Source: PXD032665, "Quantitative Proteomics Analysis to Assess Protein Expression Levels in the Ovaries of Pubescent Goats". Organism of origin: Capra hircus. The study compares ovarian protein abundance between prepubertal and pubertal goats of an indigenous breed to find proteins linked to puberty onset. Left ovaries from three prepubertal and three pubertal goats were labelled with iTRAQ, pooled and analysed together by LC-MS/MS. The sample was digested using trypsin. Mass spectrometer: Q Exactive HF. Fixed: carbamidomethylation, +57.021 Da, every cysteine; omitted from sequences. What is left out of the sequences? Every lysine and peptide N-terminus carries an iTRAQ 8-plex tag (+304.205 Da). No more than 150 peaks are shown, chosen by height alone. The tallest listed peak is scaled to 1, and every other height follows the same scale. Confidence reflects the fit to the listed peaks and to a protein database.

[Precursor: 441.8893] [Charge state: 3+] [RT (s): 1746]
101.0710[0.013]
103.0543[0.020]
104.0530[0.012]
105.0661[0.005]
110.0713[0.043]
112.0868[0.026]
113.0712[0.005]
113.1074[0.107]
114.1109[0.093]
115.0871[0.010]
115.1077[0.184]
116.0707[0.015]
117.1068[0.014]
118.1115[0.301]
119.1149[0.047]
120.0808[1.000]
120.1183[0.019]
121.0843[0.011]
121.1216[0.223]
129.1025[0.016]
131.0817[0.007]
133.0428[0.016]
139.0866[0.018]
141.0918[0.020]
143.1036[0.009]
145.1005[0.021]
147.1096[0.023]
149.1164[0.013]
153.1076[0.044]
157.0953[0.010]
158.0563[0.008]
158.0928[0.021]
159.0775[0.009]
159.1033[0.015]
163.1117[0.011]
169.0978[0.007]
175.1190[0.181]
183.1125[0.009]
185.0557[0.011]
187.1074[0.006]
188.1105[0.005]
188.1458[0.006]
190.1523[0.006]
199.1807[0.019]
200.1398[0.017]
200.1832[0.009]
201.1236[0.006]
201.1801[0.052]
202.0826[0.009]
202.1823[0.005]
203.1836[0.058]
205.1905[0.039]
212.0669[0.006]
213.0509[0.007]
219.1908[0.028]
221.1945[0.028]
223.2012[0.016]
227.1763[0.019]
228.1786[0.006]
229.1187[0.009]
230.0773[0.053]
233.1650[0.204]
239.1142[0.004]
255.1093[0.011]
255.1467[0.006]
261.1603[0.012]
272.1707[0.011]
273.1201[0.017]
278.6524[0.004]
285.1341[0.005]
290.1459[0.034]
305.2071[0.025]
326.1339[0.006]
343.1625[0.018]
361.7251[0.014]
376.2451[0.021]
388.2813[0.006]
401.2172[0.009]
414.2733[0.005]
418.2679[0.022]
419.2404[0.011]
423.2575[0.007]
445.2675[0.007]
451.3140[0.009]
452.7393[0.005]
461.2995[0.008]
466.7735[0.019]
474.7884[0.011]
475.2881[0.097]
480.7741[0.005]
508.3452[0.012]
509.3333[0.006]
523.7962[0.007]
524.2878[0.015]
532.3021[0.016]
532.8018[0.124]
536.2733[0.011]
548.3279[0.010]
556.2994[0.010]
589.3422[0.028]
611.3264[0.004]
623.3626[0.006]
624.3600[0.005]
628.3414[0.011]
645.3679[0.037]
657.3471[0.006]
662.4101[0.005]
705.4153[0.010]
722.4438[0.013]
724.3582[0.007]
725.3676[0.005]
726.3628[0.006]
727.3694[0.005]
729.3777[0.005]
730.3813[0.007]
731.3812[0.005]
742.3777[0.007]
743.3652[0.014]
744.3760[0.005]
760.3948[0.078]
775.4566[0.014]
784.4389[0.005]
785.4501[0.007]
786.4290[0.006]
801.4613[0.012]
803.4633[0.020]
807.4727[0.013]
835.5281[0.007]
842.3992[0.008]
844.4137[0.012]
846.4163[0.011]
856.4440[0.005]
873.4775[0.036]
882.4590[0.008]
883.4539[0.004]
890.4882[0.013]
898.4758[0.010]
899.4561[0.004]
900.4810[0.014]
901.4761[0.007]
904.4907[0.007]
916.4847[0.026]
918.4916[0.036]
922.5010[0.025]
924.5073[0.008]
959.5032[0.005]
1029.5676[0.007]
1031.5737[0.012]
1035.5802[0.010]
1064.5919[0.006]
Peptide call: ACMTHFPR
Estimated probability: 90%
Monoisotopic mass: 1322.6531 Da
Share of listed intensity explained: 31%
Cleavages seen: 7 of 7
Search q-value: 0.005
Neutral mass: 1322.646 Da
Residues whose order the peaks leave open: none
Interpreted peaks: 118.11 [reporter ion], 121.12 [reporter ion], 115.11 [reporter ion], 175.12 [y1], 113.11 [reporter ion], 114.11 [reporter ion], 119.11 [reporter ion], 110.07 [H immonium], 112.09 [R-NH3 immonium], 158.09 [y1-NH3], 376.25 [b1], 120.12 [reporter ion], 133.04 [C(cam) immonium], 117.11 [reporter ion], 104.05 [M immonium], 272.17 [y2], 536.27 [b2], 419.24 [y3], 556.30 [y4], 657.35 [y5], 255.15 [y2-NH3], 278.65 [y4^2+]